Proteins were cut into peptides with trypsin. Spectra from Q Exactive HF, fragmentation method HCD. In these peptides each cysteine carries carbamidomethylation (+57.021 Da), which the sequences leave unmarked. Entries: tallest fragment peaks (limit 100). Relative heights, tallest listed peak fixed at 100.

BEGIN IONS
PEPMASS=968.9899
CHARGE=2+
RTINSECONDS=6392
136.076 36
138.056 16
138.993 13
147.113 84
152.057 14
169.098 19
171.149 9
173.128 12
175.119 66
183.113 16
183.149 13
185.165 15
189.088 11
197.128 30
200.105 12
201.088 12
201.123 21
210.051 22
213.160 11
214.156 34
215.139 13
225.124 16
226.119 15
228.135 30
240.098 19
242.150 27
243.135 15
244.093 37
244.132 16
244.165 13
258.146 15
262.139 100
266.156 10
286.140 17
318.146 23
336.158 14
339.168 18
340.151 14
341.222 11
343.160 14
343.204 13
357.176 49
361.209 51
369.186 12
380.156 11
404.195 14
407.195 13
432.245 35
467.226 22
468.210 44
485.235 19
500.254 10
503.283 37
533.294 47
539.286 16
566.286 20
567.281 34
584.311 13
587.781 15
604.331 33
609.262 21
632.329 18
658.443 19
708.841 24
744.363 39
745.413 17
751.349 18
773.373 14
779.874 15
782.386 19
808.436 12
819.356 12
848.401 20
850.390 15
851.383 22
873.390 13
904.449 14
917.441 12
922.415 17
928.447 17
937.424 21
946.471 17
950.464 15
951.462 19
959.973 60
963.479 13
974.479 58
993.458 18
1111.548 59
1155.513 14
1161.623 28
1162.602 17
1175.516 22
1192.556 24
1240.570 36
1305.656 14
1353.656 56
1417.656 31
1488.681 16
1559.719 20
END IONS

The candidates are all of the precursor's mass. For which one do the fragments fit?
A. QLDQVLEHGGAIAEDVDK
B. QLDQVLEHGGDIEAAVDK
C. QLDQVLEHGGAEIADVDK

Option B: QLDQVLEHGGDIEAAVDK. Number of matched b and y ions: 14 for A, 20 for B and 14 for C.

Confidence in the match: near certain
Labelled peaks: 147.11 = y1; 185.17 = internal-VL-CO; 201.09 = internal-EA; 213.16 = internal-VL; 214.16 = a2; 215.14 = internal-LE-CO; 225.12 = b2-NH3; 228.14 = internal-QV; 242.15 = b2; 243.14 = internal-LE; 244.09 = internal-DQ; 244.13 = y2-H2O; 262.14 = y2; 286.14 = internal-GDI; 339.17 = b3-H2O; 340.15 = b3-NH3; 343.16 = internal-DQV; 357.18 = b3; 361.21 = y3; 432.25 = y4; 467.23 = b4-H2O; 468.21 = b4-NH3; 485.24 = b4; 503.28 = y5; 566.29 = b5-H2O; 567.28 = b5-NH3; 584.31 = b5; 587.78 = b11-H2O^2+; 632.33 = y6; 708.84 = b13-H2O^2+; 744.36 = b14-H2O^2+; 745.41 = y7; 779.87 = b15-H2O^2+; 782.39 = y15-NH3^2+; 848.40 = y16^2+; 917.44 = y9; 946.47 = b8-NH3; 959.97 = p-H2O^2+; 963.48 = b8; 974.48 = y10; 1111.55 = y11; 1175.52 = b11-NH3; 1192.56 = b11; 1240.57 = y12; 1305.66 = b12; 1353.66 = y13; 1417.66 = b13-NH3; 1488.68 = b14-NH3; 1559.72 = b15-NH3